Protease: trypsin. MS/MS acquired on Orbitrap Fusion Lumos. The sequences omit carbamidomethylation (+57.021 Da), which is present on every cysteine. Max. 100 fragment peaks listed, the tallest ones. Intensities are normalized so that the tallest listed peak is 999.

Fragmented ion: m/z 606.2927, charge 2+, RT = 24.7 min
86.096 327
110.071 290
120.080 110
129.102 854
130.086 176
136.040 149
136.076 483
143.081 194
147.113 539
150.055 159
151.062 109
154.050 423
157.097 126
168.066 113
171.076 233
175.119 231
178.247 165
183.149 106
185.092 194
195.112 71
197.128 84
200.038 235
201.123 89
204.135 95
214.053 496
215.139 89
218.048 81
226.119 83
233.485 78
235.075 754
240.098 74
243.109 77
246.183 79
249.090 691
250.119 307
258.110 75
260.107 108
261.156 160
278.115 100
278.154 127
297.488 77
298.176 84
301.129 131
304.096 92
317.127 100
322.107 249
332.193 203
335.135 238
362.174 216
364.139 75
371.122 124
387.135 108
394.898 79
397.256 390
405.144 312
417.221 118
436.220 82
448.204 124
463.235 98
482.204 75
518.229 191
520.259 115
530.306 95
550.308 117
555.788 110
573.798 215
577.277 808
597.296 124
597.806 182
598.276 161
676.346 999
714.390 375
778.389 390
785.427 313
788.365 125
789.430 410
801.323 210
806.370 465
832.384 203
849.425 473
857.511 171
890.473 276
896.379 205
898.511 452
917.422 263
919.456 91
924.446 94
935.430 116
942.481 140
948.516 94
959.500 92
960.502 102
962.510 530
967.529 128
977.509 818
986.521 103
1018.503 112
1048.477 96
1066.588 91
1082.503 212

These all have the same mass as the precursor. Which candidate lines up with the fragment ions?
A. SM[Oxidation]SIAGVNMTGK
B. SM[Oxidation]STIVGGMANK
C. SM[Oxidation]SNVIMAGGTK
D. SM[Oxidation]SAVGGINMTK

Option B. Looking at matched b and y ions, we get 7 for A, 12 for B, 5 for C and 5 for D.

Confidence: very high
Annotated peaks: 147.113 -> y1; 261.156 -> y2; 332.193 -> y3; 463.235 -> y4; 520.259 -> y5; 577.277 -> y6; 676.346 -> y7; 789.430 -> y8; 890.473 -> y9; 977.509 -> y10; 235.075 -> b2; 322.107 -> b3; 129.102 -> y1-H2O; 130.086 -> y1-NH3; 959.500 -> y10-H2O; 171.076 -> b2-CH4SO; 258.110 -> b3-CH4SO; 304.096 -> b3-H2O; 405.144 -> b4-H2O; 518.229 -> b5-H2O; 260.107 -> internal-GMA; 317.127 -> internal-MAN; 86.096 -> immonium L/I; 960.502 -> y10-H2O isotope
Probable second peptide in the scan: TM[Oxidation]IATM[Oxidation]LNQR [z=2] - 175.119 -> y1; 249.090 -> b2; 362.174 -> b3; 417.221 -> y3; 530.306 -> y4; 778.389 -> y6; 849.425 -> y7; 962.510 -> y8